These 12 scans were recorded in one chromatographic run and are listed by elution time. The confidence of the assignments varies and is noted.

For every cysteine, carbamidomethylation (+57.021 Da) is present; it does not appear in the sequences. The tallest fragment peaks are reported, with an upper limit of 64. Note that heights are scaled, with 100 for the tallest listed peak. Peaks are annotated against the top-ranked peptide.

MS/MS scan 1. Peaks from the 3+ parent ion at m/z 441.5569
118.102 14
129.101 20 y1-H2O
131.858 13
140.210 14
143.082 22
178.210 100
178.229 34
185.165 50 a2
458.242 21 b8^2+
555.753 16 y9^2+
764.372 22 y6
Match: VISMQK[+114.0429]GGNM[+15.9949]K
Probability correct: 0.65
Not ruled out: VISMQKGGNM[+15.9949]K[+114.0429] (prob. 0.15); VISM[+15.9949]QK[+114.0429]GGNMK (prob. 0.10)
Localization is not certain.

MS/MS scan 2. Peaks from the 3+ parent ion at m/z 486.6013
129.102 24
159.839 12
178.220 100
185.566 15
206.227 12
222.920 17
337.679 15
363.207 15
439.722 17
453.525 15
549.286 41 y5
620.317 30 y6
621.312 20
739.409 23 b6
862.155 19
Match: KEK[+114.0429]PAAVATAMAR
Probability correct: 0.75
Not ruled out: K[+114.0429]EKPAAVATAMAR (prob. 0.15)
Localization is not certain.

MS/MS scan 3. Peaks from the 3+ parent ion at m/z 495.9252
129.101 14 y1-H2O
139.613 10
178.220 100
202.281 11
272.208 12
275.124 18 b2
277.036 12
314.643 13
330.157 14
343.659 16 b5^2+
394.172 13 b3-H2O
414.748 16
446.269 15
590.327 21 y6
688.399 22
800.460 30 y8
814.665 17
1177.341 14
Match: HHHHHPLPAAGFK
Probability correct: 0.90

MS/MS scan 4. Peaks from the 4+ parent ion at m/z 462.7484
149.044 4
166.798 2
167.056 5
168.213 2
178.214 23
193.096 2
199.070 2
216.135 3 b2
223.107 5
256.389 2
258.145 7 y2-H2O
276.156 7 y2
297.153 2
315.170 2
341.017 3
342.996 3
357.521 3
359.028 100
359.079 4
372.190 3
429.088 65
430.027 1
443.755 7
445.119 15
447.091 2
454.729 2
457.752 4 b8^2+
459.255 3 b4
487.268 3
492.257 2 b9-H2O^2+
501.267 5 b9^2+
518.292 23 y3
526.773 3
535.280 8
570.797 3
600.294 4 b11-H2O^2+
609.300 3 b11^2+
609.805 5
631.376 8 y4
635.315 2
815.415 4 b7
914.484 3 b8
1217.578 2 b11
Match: SKDKLDQVSSEIK[+114.0429]EK
Probability correct: 0.99

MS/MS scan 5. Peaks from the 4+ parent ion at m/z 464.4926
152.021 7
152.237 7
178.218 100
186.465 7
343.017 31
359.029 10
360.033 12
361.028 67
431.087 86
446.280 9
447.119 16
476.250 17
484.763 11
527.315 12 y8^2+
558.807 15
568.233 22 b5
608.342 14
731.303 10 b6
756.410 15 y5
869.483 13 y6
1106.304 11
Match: HTAEEYAALLTK[+114.0429]HTR
Probability correct: 0.90

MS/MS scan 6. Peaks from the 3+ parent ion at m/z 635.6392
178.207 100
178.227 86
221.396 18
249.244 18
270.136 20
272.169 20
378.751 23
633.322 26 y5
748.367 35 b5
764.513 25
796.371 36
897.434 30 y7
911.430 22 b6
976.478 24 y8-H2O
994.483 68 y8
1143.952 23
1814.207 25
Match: K[+114.0429]VYENYPTYDLTER
Probability correct: 0.90

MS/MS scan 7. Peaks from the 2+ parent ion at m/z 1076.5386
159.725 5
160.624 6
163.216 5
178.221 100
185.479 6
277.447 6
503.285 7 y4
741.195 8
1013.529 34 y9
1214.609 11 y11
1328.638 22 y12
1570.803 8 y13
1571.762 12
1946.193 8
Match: FSAYIK[+114.0429]NSNPALNDNLEK
Probability correct: 0.90

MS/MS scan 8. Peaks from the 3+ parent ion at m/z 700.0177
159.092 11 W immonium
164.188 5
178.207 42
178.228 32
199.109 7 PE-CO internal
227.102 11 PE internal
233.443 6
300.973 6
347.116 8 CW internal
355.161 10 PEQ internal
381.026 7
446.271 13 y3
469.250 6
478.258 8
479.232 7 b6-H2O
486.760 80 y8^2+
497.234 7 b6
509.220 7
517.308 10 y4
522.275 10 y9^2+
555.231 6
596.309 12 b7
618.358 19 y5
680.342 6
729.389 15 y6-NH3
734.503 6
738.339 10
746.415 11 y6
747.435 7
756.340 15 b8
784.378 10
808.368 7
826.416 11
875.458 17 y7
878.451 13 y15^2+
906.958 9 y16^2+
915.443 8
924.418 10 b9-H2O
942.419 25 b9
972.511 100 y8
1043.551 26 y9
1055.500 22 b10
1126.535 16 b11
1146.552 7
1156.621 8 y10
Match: VGEGPGVCWLAPEQTAGK[+114.0429]K
Probability correct: 0.98

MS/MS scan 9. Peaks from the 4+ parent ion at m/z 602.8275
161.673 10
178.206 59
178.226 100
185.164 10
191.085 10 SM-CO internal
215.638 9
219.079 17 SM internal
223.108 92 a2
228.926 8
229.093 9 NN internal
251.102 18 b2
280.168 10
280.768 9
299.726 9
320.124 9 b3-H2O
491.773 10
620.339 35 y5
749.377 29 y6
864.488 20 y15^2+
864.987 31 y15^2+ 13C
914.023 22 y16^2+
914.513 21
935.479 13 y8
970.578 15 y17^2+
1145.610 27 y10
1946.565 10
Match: SYSMIVNNLLKPISVEGSSK[+114.0429]K
Probability correct: 0.90

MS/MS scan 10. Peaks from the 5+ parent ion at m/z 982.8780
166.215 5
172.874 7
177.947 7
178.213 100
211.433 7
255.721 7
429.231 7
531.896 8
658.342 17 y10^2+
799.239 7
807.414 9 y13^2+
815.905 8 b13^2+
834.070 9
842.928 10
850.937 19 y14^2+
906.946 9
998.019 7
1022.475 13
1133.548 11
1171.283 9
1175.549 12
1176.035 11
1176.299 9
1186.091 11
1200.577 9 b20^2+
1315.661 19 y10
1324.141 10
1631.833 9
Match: TFTSQHFVQTPNK[+114.0429]PDVTNENVFCIYQSAINPPHYELIYQR
Probability correct: 0.60

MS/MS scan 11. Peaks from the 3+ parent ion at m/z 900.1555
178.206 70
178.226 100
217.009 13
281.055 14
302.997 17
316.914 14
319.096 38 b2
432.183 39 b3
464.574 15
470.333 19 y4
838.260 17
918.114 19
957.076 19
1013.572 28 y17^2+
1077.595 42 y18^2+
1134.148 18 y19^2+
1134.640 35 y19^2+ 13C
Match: [+42.0106]-M[+15.9949]ELIQDTSRPPLEYVK[+114.0429]GVPLIK
Probability correct: 0.60

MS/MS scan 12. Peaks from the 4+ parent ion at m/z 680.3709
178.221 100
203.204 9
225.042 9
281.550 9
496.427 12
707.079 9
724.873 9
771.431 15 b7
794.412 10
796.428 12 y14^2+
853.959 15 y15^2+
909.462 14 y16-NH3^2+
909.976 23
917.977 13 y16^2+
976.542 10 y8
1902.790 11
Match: SK[+114.0429]TGLGLLQDSGLCVVADKLNFIR
Probability correct: 0.60

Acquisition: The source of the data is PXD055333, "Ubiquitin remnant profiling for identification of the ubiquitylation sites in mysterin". The biological source of the sample is Homo sapiens. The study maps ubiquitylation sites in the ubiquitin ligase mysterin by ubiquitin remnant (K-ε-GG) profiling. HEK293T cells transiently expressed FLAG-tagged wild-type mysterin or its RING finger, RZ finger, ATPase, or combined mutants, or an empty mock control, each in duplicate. The protease used was trypsin. Fragmentation by HCD; spectra measured on Orbitrap Fusion Lumos.